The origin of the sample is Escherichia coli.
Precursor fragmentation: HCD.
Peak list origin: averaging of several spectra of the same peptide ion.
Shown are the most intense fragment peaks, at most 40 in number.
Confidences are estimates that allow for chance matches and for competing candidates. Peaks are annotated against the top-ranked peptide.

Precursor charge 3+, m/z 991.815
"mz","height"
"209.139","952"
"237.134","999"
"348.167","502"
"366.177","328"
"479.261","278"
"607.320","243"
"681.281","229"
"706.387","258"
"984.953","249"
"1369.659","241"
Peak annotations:
y5 681.281
y17(2+) 984.953
b2 237.134
b3 366.177
b4 479.261
b5 607.320
b6 706.387
b3-H2O 348.167
a2 209.139
Likeliest peptide: HVEIQVLADGQGNAIYLAERDC(cam)SMQR - 0.90
PTMs: carbamidomethylation on C22
Molecular formula: C124H201N39O42S2
Matched intensity: 94%
Backbone bonds with an ion: 7 of 25
Source protein: Biotin carboxylase (accC, P24182)